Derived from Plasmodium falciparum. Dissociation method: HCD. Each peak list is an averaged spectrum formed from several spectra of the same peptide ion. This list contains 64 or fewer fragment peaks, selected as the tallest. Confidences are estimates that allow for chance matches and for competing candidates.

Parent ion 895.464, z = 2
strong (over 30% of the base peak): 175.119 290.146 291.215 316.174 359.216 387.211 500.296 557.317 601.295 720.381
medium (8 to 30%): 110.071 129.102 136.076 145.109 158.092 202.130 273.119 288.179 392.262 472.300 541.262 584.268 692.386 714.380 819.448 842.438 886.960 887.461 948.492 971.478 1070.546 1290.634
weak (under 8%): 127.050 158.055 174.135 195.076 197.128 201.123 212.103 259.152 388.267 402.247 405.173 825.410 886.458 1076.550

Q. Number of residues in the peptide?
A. Peptide length = 15 residues.

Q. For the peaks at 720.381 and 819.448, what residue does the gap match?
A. Gap 99.067: valine (V), residue mass 99.068.

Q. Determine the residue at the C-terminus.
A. R, that is, arginine.

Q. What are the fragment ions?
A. {"y1 +R": 175.12, "y2 +D": 290.15, "y3 +D": 405.17, "y5 +PV": 601.30, "y6 +I": 714.38, "y7 +Q": 842.44, "y8 +E": 971.48, "y9 +V": 1070.55, "y11 +GY": 1290.63, "b1 +[iTRAQ4plex]-G": 202.13, "b2 +N": 316.17, "b3 +A": 387.21, "b4 +L": 500.30, "b5 +G": 557.32, "b6 +Y": 720.38, "b7 +V": 819.45, "b8 +E": 948.49, "b9 +Q": 1076.55, "y1-17": 158.09, "y2-17": 273.12, "y5-17": 584.27, "y7-17": 825.41, "a1": 174.14, "a2": 288.18, "a3": 359.22, "a4": 472.30, "a6": 692.39, "prec-18^2": 886.46, "PV internal": 197.13, "imm Y": 136.08, "cleaved tag": 145.11, "prec-18^2 isotope": 886.96, "prec-18^2 2nd isotope": 887.46}

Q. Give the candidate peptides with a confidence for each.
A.
1. [iTRAQ4plex]-GNALGYVEQIPVDDR | 99%

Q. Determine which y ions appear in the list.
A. y1, y2, y3, y5, y6, y7, y8, y9 and y11.